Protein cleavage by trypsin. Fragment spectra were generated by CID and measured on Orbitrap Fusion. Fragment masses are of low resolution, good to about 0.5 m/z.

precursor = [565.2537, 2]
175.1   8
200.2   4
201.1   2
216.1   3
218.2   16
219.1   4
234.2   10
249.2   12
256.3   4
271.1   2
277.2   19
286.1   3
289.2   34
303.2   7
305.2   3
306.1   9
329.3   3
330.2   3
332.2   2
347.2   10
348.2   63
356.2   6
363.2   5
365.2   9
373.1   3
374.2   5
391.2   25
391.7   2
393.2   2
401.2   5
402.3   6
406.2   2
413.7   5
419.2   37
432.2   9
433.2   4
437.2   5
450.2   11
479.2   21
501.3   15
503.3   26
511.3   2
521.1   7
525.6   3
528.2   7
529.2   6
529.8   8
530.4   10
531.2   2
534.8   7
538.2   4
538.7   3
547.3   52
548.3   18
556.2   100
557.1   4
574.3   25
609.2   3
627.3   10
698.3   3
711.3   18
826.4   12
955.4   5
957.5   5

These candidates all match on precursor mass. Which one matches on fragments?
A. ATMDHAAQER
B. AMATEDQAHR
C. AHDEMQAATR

ATMDHAAQER, listed as A.

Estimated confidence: 99%
Fragment matches: 175.1 y1; 347.2 y6-H2O++; 356.2 y6++; 391.2 a4; 401.2 b4-H2O; 419.2 b4; 432.2 y3; 479.2 y8++; 503.3 y4; 528.2 a5; 529.8 y9++; 538.2 b5-H2O; 574.3 y5; 609.2 b6-H2O; 627.3 b6; 698.3 b7; 711.3 y6; 826.4 y7 or b8; 955.4 b9; 957.5 y8